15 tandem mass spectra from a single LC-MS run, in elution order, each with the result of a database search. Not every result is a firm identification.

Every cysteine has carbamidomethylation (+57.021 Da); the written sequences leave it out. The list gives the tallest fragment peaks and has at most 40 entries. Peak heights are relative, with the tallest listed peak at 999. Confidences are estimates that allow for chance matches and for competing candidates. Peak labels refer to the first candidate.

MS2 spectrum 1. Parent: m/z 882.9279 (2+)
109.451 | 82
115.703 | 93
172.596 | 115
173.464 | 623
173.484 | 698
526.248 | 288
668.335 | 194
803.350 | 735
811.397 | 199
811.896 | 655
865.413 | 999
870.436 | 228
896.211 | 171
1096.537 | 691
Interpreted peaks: 870.436 y7 | 1096.537 y9 | 811.397 y14^2+ | 668.335 b7 | 526.248 int(PVEAE) | 811.896 y14^2+ isotope
Proposed sequence: AAPVEAEPEPEPEDKR as its M+1 isotope
Chance of being right: 60%
Could also be: anything else (40%)
Observed mass: 1763.841 Da (M+1 peak)

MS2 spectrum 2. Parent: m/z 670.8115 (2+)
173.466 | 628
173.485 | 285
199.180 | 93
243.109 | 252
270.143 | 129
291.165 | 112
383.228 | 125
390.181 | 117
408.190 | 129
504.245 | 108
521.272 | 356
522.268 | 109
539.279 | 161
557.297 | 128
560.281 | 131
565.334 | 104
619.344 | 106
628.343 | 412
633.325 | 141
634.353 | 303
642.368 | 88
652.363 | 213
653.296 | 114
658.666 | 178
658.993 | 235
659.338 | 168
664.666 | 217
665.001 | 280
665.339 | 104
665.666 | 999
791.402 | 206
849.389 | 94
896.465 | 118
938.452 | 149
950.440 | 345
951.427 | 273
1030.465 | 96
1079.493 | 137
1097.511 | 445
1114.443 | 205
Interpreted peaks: 291.165 y3 | 619.344 y6 | 849.389 y8 | 950.440 y9 | 1097.511 y10 | 243.109 b2 | 390.181 b3 | 1079.493 y10-H2O
Proposed sequence: NQFTDDSQLGSK as its M+1 isotope
Chance of being right: 85%
Could also be: anything else (15%)
Monoisotopic mass: 1338.6052 Da | Backbone bonds with an ion: 5 of 11 | Observed mass: 1339.608 Da (M+1 peak) | Order taken from the database: N1-Q2, S7-L9, G10-K12

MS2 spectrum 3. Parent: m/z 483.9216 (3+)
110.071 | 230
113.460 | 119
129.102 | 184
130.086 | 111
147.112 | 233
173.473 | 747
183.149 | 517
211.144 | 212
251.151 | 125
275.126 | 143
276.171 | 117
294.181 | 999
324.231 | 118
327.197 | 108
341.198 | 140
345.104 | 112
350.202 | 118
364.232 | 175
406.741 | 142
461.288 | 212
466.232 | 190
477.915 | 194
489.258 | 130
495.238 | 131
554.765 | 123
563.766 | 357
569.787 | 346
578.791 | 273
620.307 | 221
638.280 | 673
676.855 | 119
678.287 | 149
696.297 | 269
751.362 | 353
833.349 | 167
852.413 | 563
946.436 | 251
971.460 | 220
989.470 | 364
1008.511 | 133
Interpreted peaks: 147.112 y1 | 294.181 y2 | 466.232 y4 | 638.280 y6 | 751.362 y7 | 852.413 y8 | 989.470 y9 | 495.238 y9^2+ | 563.766 y10^2+ | 620.307 y11^2+ | 676.855 y12^2+ | 211.144 b2 | 324.231 b3 | 461.288 b4 | 350.202 b6^2+ | 406.741 b7^2+ | 578.791 b11^2+ | 129.102 y1-H2O | 130.086 y1-NH3 | 276.171 y2-H2O | 971.460 y9-H2O | 554.765 y10-H2O^2+ | 341.198 b6-H2O^2+ | 569.787 b11-H2O^2+ | 183.149 a2 | 477.915 precursor-H2O^3+ | 251.151 int(LH) | 275.126 int(HH) | 345.104 int(GDGD) | 364.232 int(LLH) | 489.258 int(LHHT) | 110.071 immonium H
Proposed sequence: PLLHHTLGDGDFK
Chance of being right: 99%
Could also be: none close
Monoisotopic mass: 1448.7412 Da | Mass error: +1.2 ppm | Backbone bonds with an ion: 10 of 12 | Observed mass: 1448.743 Da | Order taken from the database: G8-D9, G10-D11

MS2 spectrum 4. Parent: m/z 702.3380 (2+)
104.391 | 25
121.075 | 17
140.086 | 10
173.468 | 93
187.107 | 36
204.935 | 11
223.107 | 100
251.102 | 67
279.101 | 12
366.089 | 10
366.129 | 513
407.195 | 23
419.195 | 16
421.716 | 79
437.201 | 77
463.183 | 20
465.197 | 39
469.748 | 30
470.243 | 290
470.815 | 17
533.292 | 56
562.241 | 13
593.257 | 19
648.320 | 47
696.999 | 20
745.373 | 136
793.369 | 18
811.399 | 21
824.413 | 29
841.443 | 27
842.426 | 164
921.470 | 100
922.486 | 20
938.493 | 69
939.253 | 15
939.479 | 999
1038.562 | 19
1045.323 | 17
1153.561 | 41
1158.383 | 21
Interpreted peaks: 533.292 y5 | 648.320 y6 | 745.373 y7 | 842.426 y8 | 421.716 y8^2+ | 939.479 y9 | 470.243 y9^2+ | 1153.561 y11 | 251.102 b2 | 366.129 b3 | 465.197 b4 | 824.413 y8-H2O | 921.470 y9-H2O | 223.107 a2 | 437.201 a4 | 407.195 int(PPPN(+0.98)) | 593.257 int(PPPN(+0.98)GE)
Proposed sequence: SYDVPPPN(+0.98)GESLK
Chance of being right: 99%
Could also be: none close
Monoisotopic mass: 1402.6616 Da | Mass error: -0.1 ppm | Backbone bonds with an ion: 7 of 12 | Observed mass: 1402.661 Da | Order taken from the database: S1-Y2, G9-K13

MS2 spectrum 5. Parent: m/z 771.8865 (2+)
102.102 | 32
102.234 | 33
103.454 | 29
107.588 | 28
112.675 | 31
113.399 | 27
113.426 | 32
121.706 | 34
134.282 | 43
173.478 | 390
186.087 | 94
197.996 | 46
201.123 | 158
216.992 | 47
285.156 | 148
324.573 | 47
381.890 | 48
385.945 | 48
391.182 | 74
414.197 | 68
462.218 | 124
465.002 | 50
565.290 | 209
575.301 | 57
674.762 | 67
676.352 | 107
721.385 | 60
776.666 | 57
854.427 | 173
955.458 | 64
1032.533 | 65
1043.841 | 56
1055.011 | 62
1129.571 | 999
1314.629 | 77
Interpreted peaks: 391.182 y3 | 462.218 y4 | 575.301 y5 | 676.352 y6 | 1032.533 y9 | 1129.571 y10 | 565.290 y10^2+ | 414.197 b4 | 201.123 a2 | 186.087 int(GQ) | 285.156 int(VGQ)
Proposed sequence: EVGQPDLQTIAN(+0.98)EK
Chance of being right: 90%
Could also be: none close
Monoisotopic mass: 1541.7573 Da | Mass error: +0.7 ppm | Backbone bonds with an ion: 6 of 13 | Observed mass: 1541.758 Da | Order taken from the database: E1-Q4, D6-Q8, N12-K14

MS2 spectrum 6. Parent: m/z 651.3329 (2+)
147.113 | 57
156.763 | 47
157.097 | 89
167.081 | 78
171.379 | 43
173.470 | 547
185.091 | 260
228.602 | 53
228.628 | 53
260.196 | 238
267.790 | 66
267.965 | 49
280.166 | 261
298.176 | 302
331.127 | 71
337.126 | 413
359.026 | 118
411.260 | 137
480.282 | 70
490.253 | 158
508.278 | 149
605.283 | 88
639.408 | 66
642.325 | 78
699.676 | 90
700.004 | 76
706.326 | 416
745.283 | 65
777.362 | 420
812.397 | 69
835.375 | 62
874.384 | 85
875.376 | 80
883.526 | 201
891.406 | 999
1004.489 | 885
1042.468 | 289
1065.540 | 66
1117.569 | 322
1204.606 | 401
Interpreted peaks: 147.113 y1 | 260.196 y2 | 490.253 y4 | 605.283 y5 | 706.326 y6 | 777.362 y7 | 891.406 y8 | 1004.489 y9 | 1117.569 y10 | 1204.606 y11 | 185.091 b2 | 298.176 b3 | 411.260 b4 | 1042.468 b10 | 874.384 y8-NH3 | 167.081 b2-H2O | 280.166 b3-H2O | 508.278 b5-NH3 | 157.097 a2 | 642.325 precursor-H2O^2+
Proposed sequence: PSILNATDDDIK
Chance of being right: 99%
Could also be: none close
Monoisotopic mass: 1300.6511 Da | Mass error: +0.1 ppm | Backbone bonds with an ion: 10 of 11 | Observed mass: 1300.651 Da | Order taken from the database: none

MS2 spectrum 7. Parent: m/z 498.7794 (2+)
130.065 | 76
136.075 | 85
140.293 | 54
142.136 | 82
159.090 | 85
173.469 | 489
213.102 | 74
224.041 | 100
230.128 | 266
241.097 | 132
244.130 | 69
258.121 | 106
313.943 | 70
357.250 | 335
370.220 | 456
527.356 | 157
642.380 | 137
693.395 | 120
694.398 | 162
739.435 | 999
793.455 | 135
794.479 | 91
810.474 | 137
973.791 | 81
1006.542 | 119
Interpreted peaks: 357.250 y3 | 527.356 y5 | 642.380 y6 | 739.435 y7 | 370.220 y7^2+ | 810.474 y8 | 258.121 b2 | 793.455 y8-NH3 | 230.128 a2 | 159.090 immonium W
Proposed sequence: WAPDVAPIK
Chance of being right: 99%
Could also be: none close
Monoisotopic mass: 995.5440 Da | Mass error: +0.2 ppm | Backbone bonds with an ion: 5 of 8 | Observed mass: 995.544 Da | Order taken from the database: V5-A6, P7-K9

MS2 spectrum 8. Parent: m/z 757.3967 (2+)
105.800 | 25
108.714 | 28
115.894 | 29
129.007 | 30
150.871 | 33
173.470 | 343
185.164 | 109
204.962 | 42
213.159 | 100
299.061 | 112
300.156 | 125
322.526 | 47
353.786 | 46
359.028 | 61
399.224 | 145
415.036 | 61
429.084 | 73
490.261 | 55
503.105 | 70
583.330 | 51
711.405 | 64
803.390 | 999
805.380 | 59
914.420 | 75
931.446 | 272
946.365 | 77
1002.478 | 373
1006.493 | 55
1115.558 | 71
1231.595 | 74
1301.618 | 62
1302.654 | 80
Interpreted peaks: 490.261 y4 | 803.390 y7 | 931.446 y8 | 1002.478 y9 | 1115.558 y10 | 1301.618 y12 | 213.159 b2 | 399.224 b4 | 711.405 b7 | 914.420 y8-NH3 | 185.164 a2 | 300.156 int(LAD)
Proposed sequence: VLADLAQPSESIDR
Chance of being right: 90%
Could also be: none close
Monoisotopic mass: 1512.7784 Da | Mass error: +0.3 ppm | Backbone bonds with an ion: 6 of 13 | Observed mass: 1512.779 Da | Order taken from the database: V1-L2, A3-D4, P8-E10, S11-R14

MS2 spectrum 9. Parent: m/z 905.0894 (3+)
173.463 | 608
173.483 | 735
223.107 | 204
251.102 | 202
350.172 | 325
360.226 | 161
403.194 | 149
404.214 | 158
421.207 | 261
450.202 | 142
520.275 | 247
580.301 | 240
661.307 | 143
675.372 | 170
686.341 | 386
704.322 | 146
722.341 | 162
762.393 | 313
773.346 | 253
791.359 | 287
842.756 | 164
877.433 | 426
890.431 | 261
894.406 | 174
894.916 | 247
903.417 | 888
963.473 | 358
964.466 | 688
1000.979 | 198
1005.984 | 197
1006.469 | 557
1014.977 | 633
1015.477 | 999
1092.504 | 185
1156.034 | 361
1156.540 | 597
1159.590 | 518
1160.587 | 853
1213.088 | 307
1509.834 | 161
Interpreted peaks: 360.226 y3 | 675.372 y6 | 762.393 y7 | 877.433 y8 | 964.466 y9 | 1160.587 y11 | 903.417 y17^2+ | 251.102 b2 | 350.172 b3 | 421.207 b4 | 520.275 b5 | 722.341 b7 | 894.406 y17-H2O^2+ | 894.916 y17-NH3^2+ | 403.194 b4-H2O | 704.322 b7-H2O | 791.359 b8-H2O | 890.431 b9-H2O | 223.107 a2
Proposed sequence: SYVAVDSSVPEGTTCPVSN(+0.98)SSVENVK
Chance of being right: 90%
Could also be: none close
Monoisotopic mass: 2712.2436 Da | Mass error: +1.0 ppm | Backbone bonds with an ion: 12 of 25 | Observed mass: 2712.246 Da | Order taken from the database: S1-Y2, D6-S7, S8-V9, P10-C15, P16-V17, S21-E23, N24-K26

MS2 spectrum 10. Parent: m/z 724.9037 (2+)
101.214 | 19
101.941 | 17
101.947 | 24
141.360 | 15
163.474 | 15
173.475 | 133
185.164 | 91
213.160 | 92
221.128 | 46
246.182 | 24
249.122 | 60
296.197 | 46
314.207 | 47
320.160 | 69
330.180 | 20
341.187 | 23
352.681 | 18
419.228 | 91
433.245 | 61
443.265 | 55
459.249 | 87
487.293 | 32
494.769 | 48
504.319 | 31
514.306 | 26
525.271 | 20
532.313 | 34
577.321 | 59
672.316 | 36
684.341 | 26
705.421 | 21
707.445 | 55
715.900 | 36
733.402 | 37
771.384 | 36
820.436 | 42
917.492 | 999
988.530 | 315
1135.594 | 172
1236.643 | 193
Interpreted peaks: 246.182 y2 | 577.321 y5 | 733.402 y7 | 820.436 y8 | 917.492 y9 | 459.249 y9^2+ | 988.530 y10 | 494.769 y10^2+ | 1135.594 y11 | 1236.643 y12 | 213.160 b2 | 314.207 b3 | 532.313 b5 | 296.197 b3-H2O | 443.265 b4-H2O | 514.306 b5-H2O | 185.164 a2 | 504.319 a5 | 715.900 precursor-H2O^2+ | 221.128 int(TF-CO) | 249.122 int(TF) | 320.160 int(TFA) | 419.228 int(VTFA)
Proposed sequence: IVTFAPSGVTTEVK
Chance of being right: 99%
Could also be: none close
Monoisotopic mass: 1447.7922 Da | Mass error: +0.4 ppm | Backbone bonds with an ion: 8 of 13 | Observed mass: 1447.793 Da | Order taken from the database: I1-V2, G8-V9, T10-E12, V13-K14

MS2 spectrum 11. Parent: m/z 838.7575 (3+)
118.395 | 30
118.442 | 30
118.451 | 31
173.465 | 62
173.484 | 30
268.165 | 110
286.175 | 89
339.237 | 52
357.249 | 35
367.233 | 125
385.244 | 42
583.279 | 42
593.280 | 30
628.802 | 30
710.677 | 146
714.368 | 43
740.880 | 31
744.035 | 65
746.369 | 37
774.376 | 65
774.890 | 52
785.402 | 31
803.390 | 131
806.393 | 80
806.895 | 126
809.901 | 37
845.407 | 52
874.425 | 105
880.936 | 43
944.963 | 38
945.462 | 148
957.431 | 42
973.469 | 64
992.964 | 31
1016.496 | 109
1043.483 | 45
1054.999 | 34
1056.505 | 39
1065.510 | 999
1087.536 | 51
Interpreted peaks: nothing assigned
Proposed sequence: no reliable match
Observed mass: 2513.251 Da

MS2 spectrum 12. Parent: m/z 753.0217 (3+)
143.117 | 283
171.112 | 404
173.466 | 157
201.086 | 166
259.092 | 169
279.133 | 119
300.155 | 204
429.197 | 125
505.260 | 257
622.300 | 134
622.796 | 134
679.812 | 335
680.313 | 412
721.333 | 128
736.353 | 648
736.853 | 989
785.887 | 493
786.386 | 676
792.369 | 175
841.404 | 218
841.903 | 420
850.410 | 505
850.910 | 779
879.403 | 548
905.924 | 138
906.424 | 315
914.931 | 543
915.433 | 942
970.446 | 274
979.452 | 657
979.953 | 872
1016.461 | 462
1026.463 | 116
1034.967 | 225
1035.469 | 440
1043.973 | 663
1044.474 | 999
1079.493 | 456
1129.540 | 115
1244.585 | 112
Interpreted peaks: 505.260 y5 | 721.333 y7 | 792.369 y8 | 879.403 y9 | 1016.461 y10 | 1129.540 y11 | 622.300 y12^2+ | 679.812 y13^2+ | 736.353 y14^2+ | 785.887 y15^2+ | 850.410 y16^2+ | 914.931 y17^2+ | 979.452 y18^2+ | 1043.973 y19^2+ | 1079.493 y20^2+ | 171.112 b2 | 300.155 b3 | 429.197 b4 | 841.404 y16-H2O^2+ | 841.903 y16-NH3^2+ | 905.924 y17-H2O^2+ | 906.424 y17-NH3^2+ | 970.446 y18-H2O^2+ | 1034.967 y19-H2O^2+ | 143.117 a2 | 201.086 int(AE) | 259.092 int(EE) | 622.796 y12^2+ isotope | 680.313 y13^2+ isotope | 736.853 y14^2+ isotope | 786.386 y15^2+ isotope | 850.910 y16^2+ isotope | 915.433 y17^2+ isotope | 979.953 y18^2+ isotope | 1035.469 y19-H2O^2+ isotope | 1044.474 y19^2+ isotope
Proposed sequence: VAEEEQ(+0.98)VLDNLHSATDAASEK
Chance of being right: 85%
Could also be: VAEEEQVLDN(+0.98)LHSATDAASEK (5%)
The peaks do not settle the modification site.
Monoisotopic mass: 2256.0394 Da | Mass error: +1.7 ppm | Backbone bonds with an ion: 15 of 20 | Observed mass: 2256.043 Da | Order taken from the database: T15-D16, A17-K21

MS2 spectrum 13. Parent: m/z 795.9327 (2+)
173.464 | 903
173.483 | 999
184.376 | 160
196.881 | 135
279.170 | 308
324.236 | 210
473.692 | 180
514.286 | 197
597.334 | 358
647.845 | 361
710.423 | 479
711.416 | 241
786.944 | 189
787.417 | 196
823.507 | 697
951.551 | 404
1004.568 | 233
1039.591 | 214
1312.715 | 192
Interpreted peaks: 279.170 y2 | 597.334 b7 | 710.423 b8 | 823.507 b9 | 951.551 b10 | 647.845 b14-NH3^2+
Proposed sequence: KGGGSPILIQSDGTLF as its M+1 isotope
Chance of being right: 90%
Could also be: none close
Monoisotopic mass: 1588.8461 Da | Backbone bonds with an ion: 5 of 15 | Observed mass: 1589.851 Da (M+1 peak) | Order taken from the database: K1-I7, S11-T14, L15-F16

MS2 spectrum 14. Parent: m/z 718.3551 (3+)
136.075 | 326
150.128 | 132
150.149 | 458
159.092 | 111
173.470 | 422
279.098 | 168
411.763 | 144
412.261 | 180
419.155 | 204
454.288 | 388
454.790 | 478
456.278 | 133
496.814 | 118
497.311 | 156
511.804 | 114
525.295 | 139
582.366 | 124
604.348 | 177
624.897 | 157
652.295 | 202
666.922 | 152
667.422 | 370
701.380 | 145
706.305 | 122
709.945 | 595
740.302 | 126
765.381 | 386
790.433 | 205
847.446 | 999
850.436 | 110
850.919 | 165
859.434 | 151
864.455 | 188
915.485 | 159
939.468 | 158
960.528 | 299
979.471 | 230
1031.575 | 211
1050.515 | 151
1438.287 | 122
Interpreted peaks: 652.295 y5 | 765.381 y6 | 864.455 y7 | 979.471 y8 | 1050.515 y9 | 939.468 b9 | 701.380 y6-CH4SO | 136.075 immonium Y
Proposed sequence: ALGQTPIEEYADVLM(+15.99)QTEK as its M+1 isotope
Chance of being right: 90%
Could also be: none close
Monoisotopic mass: 2151.0406 Da | Backbone bonds with an ion: 6 of 18 | Observed mass: 2152.043 Da (M+1 peak) | Order taken from the database: A1-E9, M15-K19

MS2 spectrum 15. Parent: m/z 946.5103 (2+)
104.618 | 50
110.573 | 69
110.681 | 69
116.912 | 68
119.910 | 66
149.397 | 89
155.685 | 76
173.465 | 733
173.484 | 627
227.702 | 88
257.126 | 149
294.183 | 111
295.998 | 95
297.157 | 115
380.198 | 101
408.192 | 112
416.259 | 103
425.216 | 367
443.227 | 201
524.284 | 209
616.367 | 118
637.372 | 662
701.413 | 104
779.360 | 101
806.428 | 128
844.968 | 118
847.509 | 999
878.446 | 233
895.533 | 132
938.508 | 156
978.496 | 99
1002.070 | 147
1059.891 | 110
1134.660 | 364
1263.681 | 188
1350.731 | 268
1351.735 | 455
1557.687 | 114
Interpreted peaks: 294.183 y2 | 637.372 y5 | 847.509 y7 | 1134.660 y10 | 1350.731 y12 | 443.227 b5 | 297.157 b3-H2O | 425.216 b5-H2O | 524.284 b6-H2O | 257.126 int(QGA)
Proposed sequence: SVQGAVSESTVPLPFVFK
Chance of being right: 90%
Could also be: none close
Monoisotopic mass: 1891.0091 Da | Mass error: -1.6 ppm | Backbone bonds with an ion: 6 of 17 | Observed mass: 1891.006 Da | Order taken from the database: S1-A5, S7-E8, S9-V11, P12-L13, P14-V16, F17-K18

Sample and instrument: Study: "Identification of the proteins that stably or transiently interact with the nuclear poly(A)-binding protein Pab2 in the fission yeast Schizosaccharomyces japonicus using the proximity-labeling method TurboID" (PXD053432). organism=Schizosaccharomyces japonicus. Recorded for this sample: material: vegetative cells; genotype: parental strain (untagged); treatment: no bait (parental control); extract: streptavidin enrichment of biotinylated proteins. Digest: trypsin. Mass spectrometer Orbitrap Fusion, fragmentation HCD.